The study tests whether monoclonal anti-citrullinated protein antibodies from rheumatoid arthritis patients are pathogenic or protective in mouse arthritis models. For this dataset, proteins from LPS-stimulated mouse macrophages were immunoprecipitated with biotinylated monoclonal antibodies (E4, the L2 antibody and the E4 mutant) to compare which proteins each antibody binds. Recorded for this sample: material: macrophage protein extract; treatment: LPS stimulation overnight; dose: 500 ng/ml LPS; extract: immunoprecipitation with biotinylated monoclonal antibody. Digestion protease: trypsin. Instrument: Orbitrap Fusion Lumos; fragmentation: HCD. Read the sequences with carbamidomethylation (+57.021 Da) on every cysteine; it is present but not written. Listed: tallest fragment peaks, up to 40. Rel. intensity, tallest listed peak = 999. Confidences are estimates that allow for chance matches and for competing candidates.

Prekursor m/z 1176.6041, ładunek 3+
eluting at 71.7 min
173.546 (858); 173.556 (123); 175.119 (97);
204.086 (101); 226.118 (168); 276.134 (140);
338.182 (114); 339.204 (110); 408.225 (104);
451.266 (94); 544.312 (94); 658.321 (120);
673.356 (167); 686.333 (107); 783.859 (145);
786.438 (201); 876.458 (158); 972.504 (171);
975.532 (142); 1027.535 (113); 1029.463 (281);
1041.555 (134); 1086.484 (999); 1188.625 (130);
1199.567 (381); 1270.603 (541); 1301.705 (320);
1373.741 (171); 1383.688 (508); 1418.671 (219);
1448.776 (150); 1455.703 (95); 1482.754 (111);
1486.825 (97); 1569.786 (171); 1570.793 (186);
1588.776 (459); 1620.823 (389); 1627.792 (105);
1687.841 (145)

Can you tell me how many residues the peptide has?
Number of residues: 31.

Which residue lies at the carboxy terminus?
R (arginine).

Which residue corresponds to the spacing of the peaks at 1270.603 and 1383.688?
Gap 113.085: leucine or isoleucine (L/I), residue mass 113.084.

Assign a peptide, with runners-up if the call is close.
SELENIKNIFIFGDPQLSVIALGSNDFDIYR
Confidence: firm, 99%

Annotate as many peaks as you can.
175.119 y1; 338.182 y2; 451.266 y3; 1029.463 y8; 1086.484 y9; 1199.567 y10; 1270.603 y11; 1383.688 y12; 1482.754 y13; 1569.786 y14; 686.333 b6; 1041.555 b9; 1188.625 b10; 1301.705 b11; 1448.776 b12; 1620.823 b14; 226.118 internal PQ; 339.204 internal PQL; 408.225 internal FIF; 1570.793 y14 isotope
Another precursor seems to contribute: FQSSAVM[+15.9949]ALQEASEAYLVGLFEDTNLCAIHAK, charge 3, m/z 1177.24; its peaks: 276.134 b2; 1027.535 y9; 1418.671 y12; 1588.776 y14; 1687.841 y15